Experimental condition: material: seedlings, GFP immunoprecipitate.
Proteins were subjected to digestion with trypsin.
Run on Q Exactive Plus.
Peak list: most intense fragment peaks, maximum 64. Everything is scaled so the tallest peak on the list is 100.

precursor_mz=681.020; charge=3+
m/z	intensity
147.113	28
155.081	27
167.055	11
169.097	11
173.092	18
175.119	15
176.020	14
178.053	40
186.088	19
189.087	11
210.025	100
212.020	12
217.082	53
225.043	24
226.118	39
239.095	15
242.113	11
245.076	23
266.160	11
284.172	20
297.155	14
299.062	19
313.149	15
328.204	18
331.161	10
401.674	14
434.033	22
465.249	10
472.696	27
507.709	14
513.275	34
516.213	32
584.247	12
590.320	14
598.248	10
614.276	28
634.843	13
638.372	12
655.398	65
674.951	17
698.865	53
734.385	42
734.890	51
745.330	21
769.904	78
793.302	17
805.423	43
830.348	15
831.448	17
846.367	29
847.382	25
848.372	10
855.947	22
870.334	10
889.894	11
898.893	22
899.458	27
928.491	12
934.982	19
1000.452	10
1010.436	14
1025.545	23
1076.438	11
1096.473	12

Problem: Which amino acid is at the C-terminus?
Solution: R = arginine.

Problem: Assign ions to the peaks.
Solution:
175.119 → y1 +R
655.398 → y5
328.204 → y5(2+)
634.843 → y11(2+)
698.865 → y13(2+) +GA
734.385 → y14(2+) +A
769.904 → y15(2+) +A
805.423 → y16(2+) +A
855.947 → y17(2+) +T
899.458 → y18(2+) +S
934.982 → y19(2+) +A
173.092 → b2 +AT
331.161 → b4 +AS
638.372 → y5-NH3
155.081 → b2-H2O
226.118 → b3-H2O
313.149 → b4-H2O
297.155 → int AGAP
614.276 → int PNSSLD
734.890 → y14(2+) 13C

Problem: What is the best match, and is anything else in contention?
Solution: ATASTAAAGAPNSSLDPNRLR (confident, 99%)